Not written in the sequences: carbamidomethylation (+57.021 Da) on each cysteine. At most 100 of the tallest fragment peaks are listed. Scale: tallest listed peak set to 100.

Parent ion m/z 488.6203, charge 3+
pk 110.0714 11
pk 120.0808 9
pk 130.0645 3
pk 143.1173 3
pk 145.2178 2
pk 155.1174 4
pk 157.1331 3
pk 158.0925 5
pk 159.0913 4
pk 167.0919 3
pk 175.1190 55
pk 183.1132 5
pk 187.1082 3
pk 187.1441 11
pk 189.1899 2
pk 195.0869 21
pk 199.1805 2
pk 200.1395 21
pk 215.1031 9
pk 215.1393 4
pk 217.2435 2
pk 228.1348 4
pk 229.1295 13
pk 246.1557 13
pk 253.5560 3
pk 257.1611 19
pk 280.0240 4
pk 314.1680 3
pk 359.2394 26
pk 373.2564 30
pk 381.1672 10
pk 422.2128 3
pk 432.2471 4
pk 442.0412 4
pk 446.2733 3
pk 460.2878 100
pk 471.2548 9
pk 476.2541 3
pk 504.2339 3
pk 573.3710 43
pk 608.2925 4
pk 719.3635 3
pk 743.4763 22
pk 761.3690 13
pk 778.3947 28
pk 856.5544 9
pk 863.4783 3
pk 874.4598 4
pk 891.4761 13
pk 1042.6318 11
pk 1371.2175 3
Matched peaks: 175.1190 y1; 246.1557 y2; 359.2394 y3; 460.2878 y4; 573.3710 y5; 743.4763 y7; 856.5544 y8; 1042.6318 y9; 228.1348 b2; 422.2128 b4; 608.2925 b5; 778.3947 b7; 891.4761 b8; 158.0925 y1-NH3; 229.1295 y2-NH3; 761.3690 b7-NH3; 874.4598 b8-NH3; 200.1395 a2; 257.1611 a3; 167.0919 GH-CO internal; 187.1441 LT-CO internal; 195.0869 GH internal; 215.1393 LT internal; 381.1672 GHW internal; 110.0714 imm. H; 159.0913 imm. W
Proposed peptides:
1. NLGHWLGLLTLAR	high, 99%
PTMs: none
Chemical formula: C68H110N20O16
Mass error: -1.2 ppm
Share of listed intensity explained: 79%
Protein match: CCR4-NOT transcription complex subunit 1 (NEMVEDRAFT_v1g90783, A7RRG5)
Location: 1176-1188
Protein's organism: Nematostella vectensis
Precursor neutral mass: 1462.839 Da

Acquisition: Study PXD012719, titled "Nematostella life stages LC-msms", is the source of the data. Biological source: Nematostella vectensis. Protease for the digest: trypsin. For these measurements the instrument was Q Exactive. Peaks come from MaxQuant's processed lists, in which most multiply charged fragments are given as 1+.